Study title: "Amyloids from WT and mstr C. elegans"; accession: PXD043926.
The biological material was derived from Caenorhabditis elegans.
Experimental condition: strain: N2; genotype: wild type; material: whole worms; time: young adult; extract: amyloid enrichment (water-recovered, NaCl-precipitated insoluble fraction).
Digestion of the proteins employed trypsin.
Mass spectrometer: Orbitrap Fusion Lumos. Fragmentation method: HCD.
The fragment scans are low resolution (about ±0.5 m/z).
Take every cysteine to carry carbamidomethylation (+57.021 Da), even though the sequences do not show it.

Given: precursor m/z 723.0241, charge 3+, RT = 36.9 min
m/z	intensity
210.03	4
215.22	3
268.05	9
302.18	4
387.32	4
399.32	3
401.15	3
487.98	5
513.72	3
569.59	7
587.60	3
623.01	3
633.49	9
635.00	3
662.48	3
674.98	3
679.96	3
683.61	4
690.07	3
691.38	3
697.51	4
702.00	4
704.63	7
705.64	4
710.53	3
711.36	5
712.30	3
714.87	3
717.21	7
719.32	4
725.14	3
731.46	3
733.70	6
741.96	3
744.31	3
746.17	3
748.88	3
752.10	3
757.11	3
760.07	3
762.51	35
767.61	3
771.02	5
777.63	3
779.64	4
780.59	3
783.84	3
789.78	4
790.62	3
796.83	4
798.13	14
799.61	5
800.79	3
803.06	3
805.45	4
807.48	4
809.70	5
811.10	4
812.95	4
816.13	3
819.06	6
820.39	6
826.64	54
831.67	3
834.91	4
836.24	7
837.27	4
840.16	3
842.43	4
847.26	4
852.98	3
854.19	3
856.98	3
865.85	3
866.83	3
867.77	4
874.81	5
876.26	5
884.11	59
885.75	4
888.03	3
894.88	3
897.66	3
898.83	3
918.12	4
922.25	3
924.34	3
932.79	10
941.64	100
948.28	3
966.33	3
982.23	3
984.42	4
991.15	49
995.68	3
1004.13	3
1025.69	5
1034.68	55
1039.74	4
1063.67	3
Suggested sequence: VSVDDGAGSIEYRVWNPFR
Reliability: 0.99
Modified residues: none; Elemental formula: C97H143N27O30; Calculated mass: 2166.0494 Da; Share of listed intensity explained: 55%; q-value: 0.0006; Protein: rRNA 2'-O-methyltransferase fibrillarin (fib-1, Q22053); Protein's organism: Caenorhabditis elegans; Neutral mass: 2166.050 Da
Peak assignments:
mz,ion
268.05,b(3)-H2O
633.49,y(9)++
719.32,y(5)
762.51,y(12)++
798.13,y(13)++
826.64,y(14)++
884.11,y(15)++
932.79,y(16)-H2O++ or y(16)-NH3++
941.64,y(16)++
991.15,y(17)++
1034.68,y(18)++